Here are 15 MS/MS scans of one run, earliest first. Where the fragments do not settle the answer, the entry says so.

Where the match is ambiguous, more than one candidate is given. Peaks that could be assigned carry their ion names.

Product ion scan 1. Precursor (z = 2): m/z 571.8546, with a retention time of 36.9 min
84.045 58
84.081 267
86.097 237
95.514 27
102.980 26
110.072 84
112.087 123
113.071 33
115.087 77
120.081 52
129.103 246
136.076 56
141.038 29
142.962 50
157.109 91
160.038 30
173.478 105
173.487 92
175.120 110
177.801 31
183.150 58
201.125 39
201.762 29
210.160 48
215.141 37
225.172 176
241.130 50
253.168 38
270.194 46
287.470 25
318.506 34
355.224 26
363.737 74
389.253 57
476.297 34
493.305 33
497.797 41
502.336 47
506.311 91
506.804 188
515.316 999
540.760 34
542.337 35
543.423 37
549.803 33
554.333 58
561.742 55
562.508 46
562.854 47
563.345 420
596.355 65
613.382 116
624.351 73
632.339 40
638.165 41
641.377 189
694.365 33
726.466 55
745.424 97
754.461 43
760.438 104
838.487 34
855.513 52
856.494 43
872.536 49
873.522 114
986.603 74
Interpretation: no reliable match

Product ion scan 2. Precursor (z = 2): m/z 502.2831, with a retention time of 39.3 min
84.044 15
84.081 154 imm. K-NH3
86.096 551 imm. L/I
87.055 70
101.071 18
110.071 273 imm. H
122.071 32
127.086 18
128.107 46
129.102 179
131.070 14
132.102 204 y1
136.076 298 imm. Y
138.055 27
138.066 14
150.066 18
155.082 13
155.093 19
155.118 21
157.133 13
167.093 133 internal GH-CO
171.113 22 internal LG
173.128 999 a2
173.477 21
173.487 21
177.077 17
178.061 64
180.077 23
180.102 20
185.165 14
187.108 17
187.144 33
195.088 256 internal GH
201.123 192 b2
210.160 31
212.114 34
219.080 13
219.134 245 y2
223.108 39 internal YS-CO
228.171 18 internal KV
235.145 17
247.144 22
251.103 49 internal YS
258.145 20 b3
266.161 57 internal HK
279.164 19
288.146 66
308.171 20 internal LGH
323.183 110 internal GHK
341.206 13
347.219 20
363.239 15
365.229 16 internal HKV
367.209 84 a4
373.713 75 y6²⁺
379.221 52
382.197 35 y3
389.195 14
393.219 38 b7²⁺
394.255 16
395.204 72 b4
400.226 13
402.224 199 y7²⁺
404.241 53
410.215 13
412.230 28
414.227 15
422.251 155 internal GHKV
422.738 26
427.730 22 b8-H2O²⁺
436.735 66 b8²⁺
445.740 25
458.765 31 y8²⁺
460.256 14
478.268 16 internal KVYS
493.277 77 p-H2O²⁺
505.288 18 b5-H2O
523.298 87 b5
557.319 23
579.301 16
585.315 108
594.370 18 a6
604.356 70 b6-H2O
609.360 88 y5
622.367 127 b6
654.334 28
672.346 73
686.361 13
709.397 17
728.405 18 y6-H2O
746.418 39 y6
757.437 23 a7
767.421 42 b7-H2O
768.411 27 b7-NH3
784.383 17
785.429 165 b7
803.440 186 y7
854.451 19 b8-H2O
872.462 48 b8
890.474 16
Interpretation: SLGHKVYSL
Estimated probability: 0.99
Other candidates: none found

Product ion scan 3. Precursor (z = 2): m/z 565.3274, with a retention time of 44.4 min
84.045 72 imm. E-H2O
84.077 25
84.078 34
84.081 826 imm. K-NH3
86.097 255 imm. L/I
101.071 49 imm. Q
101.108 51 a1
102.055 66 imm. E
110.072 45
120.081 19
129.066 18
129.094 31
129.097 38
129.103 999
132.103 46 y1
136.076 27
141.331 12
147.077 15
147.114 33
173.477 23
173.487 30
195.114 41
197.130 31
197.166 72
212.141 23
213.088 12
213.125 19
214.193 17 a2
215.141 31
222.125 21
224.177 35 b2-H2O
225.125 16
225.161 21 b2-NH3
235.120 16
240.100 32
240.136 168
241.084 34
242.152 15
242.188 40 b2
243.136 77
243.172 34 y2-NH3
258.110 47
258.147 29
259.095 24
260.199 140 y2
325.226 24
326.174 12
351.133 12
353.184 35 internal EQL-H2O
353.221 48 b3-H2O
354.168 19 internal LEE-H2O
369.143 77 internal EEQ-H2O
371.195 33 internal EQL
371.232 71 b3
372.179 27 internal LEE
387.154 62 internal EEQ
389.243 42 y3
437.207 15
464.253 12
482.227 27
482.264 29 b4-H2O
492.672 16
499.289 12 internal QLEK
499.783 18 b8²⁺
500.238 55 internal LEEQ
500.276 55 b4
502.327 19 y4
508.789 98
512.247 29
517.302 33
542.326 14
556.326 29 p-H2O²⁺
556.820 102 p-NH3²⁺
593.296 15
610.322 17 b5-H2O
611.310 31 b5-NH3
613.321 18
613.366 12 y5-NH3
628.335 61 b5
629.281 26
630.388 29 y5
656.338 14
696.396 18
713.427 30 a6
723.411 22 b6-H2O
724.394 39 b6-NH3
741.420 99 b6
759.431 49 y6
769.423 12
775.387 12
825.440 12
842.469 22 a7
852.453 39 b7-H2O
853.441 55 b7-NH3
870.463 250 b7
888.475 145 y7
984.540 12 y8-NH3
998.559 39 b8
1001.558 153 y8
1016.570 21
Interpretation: KLEEQLEKI
Estimated probability: 0.99
Other candidates: none found

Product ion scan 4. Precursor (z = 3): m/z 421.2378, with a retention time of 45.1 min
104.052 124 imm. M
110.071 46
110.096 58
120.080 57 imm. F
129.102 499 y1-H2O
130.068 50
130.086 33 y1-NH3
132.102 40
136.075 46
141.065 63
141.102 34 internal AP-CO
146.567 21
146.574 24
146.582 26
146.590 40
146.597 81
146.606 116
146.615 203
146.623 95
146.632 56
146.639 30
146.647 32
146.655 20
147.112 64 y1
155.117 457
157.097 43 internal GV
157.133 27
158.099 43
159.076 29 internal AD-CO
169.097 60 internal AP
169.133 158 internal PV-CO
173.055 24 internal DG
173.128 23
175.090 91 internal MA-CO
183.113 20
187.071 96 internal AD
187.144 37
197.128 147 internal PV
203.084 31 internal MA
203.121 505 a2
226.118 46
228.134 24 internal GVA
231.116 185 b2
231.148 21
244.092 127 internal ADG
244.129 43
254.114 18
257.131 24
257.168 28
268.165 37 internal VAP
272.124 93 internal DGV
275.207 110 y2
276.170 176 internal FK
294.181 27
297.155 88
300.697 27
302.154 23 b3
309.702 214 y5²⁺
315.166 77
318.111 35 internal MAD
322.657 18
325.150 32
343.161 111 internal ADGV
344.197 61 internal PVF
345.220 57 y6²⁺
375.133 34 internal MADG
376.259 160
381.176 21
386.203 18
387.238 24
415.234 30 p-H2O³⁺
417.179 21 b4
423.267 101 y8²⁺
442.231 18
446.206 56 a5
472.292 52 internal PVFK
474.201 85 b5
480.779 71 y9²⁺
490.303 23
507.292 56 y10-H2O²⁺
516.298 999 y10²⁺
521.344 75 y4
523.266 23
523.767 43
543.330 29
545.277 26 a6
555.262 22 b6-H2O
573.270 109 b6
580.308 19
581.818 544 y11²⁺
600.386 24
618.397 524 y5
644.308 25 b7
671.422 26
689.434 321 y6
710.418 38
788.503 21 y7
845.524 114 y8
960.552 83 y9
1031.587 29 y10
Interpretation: VMADGVAPVFKK
Estimated probability: 0.99
Other candidates: none found

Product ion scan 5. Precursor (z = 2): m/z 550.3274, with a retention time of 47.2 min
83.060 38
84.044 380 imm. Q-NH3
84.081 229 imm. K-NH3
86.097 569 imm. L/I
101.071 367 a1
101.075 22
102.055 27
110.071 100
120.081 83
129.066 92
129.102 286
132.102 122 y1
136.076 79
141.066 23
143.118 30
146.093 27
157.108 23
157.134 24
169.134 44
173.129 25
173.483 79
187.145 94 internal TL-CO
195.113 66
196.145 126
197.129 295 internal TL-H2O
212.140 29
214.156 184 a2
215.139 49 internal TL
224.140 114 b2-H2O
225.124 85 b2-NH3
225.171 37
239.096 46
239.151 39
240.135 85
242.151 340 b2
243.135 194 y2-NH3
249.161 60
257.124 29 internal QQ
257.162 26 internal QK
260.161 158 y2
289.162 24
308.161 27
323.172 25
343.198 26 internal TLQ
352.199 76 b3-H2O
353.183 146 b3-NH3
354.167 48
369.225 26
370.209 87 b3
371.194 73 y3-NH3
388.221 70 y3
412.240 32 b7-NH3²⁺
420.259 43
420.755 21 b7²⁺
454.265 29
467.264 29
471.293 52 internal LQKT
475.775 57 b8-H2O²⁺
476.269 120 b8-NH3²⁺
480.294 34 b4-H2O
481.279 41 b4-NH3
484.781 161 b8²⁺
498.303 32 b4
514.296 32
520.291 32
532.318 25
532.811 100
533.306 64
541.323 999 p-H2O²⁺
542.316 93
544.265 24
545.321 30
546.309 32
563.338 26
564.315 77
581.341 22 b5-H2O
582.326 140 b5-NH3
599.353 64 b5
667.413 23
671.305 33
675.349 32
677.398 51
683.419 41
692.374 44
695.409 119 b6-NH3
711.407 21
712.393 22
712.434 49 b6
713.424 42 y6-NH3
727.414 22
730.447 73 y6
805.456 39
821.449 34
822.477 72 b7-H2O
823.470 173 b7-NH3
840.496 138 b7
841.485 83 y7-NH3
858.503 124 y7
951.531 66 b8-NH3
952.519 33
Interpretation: QLQKTLQQL
Estimated probability: 0.99
Other candidates: none found

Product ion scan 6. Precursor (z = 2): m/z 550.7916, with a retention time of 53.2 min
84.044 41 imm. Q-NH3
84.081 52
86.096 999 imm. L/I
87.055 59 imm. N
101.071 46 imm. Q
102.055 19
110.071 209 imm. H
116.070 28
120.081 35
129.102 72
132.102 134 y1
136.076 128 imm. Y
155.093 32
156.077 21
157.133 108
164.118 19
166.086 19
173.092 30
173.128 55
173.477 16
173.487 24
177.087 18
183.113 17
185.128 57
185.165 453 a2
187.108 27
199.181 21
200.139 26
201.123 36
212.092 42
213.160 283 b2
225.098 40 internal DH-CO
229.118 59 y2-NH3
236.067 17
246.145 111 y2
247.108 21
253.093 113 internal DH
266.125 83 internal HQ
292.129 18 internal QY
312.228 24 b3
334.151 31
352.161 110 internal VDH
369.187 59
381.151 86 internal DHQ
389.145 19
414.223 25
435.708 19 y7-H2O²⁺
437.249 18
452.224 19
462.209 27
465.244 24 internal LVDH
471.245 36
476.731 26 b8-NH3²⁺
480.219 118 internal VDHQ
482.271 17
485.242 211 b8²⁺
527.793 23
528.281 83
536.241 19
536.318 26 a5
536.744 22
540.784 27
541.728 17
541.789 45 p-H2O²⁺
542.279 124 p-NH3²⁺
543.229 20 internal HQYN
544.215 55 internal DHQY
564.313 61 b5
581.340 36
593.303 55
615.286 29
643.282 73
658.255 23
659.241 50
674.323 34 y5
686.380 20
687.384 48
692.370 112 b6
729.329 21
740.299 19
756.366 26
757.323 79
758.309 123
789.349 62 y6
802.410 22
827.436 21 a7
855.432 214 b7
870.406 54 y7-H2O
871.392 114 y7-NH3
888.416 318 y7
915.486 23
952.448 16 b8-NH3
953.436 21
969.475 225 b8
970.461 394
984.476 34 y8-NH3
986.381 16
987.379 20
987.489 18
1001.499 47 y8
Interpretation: VLVDHQYNI
Estimated probability: 0.99
Other candidates: none found

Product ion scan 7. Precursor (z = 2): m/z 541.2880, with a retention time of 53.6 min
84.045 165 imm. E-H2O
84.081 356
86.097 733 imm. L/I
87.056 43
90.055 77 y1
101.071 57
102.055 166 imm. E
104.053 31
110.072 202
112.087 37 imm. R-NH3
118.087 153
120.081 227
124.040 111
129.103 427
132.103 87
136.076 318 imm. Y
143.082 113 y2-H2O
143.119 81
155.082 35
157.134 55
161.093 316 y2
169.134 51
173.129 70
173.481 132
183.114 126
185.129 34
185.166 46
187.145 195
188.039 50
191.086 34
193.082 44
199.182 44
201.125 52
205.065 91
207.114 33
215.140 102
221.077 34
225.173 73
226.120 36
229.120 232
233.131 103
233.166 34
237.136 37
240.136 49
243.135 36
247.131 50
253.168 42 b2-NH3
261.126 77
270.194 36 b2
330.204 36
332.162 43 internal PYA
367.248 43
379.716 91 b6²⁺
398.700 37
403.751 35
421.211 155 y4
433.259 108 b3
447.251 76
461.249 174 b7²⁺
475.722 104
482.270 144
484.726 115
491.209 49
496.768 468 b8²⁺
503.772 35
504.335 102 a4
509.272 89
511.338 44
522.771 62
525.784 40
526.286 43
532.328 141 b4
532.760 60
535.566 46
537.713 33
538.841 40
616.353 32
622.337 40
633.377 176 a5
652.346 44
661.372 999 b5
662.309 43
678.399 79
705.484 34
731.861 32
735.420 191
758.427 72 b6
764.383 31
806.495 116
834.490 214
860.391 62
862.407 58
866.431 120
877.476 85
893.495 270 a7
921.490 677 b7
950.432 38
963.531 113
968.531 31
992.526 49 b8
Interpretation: RLYVEPYAA
Estimated probability: 0.99
Other candidates: none found

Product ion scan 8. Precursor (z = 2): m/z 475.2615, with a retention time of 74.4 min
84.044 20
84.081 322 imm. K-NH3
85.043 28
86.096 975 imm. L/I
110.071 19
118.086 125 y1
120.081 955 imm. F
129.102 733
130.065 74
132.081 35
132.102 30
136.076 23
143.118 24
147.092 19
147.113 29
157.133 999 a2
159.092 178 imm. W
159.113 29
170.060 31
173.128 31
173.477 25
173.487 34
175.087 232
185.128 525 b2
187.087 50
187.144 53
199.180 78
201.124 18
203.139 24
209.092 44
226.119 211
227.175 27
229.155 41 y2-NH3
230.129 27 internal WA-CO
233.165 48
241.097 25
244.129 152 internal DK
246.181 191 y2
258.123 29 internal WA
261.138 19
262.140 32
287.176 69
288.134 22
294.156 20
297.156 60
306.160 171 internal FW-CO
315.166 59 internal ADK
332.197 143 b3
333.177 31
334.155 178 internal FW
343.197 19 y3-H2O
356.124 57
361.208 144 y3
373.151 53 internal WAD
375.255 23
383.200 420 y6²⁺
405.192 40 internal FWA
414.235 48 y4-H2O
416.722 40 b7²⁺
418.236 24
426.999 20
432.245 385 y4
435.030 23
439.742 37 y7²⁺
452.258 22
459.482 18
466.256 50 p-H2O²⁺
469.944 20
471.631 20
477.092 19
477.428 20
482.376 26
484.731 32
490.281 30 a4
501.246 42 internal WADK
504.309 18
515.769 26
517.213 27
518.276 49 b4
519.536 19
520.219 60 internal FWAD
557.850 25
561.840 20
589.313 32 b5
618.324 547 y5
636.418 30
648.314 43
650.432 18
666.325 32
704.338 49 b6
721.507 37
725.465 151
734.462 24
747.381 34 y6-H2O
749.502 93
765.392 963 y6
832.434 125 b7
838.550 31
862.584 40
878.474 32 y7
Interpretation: ALFWADKV
Estimated probability: 0.99
Other candidates: none found

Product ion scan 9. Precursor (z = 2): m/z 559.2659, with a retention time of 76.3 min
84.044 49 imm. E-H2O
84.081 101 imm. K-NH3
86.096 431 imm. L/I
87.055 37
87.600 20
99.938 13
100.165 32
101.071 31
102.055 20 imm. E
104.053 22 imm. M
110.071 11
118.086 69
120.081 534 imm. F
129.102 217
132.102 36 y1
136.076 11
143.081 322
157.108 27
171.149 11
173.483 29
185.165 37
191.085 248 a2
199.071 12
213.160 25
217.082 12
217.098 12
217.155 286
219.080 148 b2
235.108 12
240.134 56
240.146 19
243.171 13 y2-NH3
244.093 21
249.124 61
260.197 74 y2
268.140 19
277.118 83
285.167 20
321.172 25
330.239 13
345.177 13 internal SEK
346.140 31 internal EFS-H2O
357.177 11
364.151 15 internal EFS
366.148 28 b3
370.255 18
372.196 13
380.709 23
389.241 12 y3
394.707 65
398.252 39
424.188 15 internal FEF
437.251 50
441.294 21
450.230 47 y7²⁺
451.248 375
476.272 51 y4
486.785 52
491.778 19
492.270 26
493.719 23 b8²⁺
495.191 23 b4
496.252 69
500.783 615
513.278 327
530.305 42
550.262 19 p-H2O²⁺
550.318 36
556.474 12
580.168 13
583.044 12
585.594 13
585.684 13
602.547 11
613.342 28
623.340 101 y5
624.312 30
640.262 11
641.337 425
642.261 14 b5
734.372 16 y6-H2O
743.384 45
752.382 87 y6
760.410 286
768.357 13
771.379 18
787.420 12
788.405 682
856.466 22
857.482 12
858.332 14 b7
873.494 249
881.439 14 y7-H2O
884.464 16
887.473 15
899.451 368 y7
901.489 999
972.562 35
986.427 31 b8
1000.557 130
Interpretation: SMFEFSEKL
Estimated probability: 0.99
Other candidates: none found
Probably mixed in: RQIDQFLVV, charge 2, m/z 559.32; its peaks: y1 118.09, y2 217.16, b2 285.17, y3 330.24, b3 398.25, b4 513.28, b5 641.34, b6 788.41, b7 901.49, b8 1000.56

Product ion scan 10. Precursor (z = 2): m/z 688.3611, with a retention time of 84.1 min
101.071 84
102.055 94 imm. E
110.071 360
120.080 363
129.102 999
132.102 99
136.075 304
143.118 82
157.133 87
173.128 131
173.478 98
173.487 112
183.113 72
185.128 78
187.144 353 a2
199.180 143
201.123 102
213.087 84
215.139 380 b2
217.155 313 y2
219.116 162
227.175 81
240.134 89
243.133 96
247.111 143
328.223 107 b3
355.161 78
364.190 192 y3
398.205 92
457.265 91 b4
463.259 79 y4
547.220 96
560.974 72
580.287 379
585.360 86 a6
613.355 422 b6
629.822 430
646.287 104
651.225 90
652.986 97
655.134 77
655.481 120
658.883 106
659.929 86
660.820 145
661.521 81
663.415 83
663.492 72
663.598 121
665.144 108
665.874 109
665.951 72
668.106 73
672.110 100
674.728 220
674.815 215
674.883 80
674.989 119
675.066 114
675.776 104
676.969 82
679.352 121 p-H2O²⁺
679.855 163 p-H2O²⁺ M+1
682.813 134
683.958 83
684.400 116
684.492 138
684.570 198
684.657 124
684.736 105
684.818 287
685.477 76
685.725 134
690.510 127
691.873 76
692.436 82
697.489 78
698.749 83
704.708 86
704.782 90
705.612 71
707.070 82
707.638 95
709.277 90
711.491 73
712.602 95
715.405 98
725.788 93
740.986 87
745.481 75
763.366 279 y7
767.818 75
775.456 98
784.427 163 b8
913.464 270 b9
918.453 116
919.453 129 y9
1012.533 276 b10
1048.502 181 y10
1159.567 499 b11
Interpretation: TLIEGVGNEVM[Oxidation]VV
Estimated probability: 0.99
Other candidates: none found

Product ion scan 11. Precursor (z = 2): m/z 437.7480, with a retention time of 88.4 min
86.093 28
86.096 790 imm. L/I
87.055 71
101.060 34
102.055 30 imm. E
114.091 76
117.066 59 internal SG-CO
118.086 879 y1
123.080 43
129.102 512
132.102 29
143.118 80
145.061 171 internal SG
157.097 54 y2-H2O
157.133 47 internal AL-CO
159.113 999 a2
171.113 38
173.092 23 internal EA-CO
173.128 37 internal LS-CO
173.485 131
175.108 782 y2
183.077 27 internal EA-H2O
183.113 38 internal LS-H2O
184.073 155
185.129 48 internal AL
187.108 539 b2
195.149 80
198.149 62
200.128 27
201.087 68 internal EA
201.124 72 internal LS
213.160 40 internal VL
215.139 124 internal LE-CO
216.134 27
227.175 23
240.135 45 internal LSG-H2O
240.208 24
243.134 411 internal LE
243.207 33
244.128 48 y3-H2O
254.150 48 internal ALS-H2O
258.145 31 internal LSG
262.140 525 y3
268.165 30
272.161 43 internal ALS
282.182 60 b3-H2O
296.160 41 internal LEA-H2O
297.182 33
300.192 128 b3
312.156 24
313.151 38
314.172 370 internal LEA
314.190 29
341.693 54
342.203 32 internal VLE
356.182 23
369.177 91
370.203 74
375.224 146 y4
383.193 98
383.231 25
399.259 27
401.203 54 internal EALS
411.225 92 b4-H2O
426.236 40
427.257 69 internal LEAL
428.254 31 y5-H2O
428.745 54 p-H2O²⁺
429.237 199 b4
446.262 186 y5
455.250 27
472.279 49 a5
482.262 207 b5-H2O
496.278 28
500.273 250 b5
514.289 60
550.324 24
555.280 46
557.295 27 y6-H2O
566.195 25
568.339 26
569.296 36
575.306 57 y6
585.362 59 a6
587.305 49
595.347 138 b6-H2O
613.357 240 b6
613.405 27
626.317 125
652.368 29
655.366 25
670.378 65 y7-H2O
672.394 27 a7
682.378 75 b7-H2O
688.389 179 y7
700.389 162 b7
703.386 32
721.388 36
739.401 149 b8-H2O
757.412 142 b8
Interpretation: SVLEALSGV
Estimated probability: 0.99
Other candidates: none found

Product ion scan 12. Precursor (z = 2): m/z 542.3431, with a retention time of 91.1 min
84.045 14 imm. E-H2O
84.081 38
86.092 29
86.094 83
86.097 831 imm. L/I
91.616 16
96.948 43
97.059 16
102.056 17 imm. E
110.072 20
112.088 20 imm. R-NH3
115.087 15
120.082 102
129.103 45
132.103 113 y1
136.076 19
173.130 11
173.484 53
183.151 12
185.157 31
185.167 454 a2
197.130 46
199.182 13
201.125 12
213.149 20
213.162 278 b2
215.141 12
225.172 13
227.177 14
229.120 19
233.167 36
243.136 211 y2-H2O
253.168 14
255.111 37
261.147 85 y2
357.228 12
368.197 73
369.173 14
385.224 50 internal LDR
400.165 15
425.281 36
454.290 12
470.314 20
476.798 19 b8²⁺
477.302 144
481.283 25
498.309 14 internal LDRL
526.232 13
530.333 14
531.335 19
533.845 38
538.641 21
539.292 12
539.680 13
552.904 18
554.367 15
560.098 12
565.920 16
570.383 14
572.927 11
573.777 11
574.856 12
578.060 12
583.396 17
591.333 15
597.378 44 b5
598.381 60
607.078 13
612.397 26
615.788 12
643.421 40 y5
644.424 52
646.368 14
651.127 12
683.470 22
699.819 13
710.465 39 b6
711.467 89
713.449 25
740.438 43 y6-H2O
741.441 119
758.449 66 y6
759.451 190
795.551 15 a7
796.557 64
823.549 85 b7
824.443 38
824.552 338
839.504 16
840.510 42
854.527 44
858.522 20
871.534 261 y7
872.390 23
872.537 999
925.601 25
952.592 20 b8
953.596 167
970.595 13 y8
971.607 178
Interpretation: IVLDRLIEL
Estimated probability: 0.99
Other candidates: none found

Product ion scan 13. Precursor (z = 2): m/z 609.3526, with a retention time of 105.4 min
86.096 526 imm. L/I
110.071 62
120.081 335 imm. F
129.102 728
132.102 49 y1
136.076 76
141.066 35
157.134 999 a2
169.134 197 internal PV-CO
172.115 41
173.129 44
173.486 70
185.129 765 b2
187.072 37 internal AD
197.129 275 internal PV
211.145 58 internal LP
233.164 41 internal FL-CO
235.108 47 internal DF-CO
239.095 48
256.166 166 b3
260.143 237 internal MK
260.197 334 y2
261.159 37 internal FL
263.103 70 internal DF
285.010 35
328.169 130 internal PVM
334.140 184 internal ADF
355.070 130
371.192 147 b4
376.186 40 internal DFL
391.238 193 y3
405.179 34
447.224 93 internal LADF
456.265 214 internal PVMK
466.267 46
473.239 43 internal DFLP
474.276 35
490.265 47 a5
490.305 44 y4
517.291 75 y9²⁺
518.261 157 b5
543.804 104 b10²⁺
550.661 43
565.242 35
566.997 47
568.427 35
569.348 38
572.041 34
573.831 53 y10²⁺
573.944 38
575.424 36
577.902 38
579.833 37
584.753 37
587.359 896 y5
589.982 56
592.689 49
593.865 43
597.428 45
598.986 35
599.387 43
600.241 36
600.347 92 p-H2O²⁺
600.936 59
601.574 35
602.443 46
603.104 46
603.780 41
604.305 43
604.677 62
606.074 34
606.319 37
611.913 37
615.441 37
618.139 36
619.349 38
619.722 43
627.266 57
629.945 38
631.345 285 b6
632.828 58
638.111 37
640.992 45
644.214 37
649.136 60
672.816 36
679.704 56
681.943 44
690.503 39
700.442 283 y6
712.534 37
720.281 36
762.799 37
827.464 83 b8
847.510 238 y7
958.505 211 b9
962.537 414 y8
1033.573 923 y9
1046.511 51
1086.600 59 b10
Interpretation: ALADFLPVMKL
Estimated probability: 0.99
Other candidates: none found

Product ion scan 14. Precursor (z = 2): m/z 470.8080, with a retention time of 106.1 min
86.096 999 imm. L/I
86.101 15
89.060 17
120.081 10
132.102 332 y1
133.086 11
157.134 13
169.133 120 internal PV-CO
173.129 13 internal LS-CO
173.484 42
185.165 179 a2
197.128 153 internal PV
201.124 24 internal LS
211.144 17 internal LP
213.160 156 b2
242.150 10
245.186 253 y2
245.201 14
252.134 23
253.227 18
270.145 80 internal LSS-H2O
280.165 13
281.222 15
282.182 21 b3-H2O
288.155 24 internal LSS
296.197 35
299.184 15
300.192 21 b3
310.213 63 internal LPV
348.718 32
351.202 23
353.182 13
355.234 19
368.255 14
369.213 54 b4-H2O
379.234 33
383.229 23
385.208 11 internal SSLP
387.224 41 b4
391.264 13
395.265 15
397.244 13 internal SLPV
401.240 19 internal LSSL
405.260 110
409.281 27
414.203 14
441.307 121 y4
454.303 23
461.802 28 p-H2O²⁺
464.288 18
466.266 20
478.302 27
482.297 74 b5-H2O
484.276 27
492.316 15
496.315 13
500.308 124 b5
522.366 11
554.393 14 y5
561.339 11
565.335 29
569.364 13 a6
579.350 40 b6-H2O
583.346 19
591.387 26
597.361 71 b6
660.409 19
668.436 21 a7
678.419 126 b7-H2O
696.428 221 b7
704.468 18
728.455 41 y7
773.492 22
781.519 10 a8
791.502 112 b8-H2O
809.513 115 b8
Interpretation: VLSSLPVLL
Estimated probability: 0.98
Other candidates: none found

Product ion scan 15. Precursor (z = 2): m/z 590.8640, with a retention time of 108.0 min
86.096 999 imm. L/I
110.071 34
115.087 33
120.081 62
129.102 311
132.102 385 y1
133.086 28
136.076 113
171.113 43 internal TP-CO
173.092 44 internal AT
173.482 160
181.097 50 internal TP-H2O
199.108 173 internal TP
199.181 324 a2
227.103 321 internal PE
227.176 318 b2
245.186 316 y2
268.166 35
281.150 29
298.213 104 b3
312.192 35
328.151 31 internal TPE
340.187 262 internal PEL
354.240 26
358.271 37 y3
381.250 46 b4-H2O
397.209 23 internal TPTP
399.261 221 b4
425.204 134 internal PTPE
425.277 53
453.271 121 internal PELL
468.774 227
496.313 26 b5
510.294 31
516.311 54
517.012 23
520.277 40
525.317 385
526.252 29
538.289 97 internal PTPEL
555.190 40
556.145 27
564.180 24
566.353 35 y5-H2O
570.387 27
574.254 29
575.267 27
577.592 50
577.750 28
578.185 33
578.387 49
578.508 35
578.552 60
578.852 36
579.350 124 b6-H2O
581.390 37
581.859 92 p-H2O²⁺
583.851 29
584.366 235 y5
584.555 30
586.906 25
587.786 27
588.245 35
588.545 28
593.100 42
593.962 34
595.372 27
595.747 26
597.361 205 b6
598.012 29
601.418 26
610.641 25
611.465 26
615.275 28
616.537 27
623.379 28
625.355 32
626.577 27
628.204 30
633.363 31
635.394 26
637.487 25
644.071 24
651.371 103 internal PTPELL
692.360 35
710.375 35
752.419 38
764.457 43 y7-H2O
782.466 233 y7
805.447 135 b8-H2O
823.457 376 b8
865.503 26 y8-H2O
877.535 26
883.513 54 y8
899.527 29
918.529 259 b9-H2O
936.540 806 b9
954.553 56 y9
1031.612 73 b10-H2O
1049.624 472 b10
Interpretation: LLATPTPELLL
Estimated probability: 0.99
Other candidates: none found

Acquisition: The biological source of the sample is Homo sapiens. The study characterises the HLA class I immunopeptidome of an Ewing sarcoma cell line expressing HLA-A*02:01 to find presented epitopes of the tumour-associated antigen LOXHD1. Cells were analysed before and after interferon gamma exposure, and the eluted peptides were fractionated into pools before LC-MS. The analysis was done without digesting the sample with a protease. Measured on Orbitrap Fusion (HCD).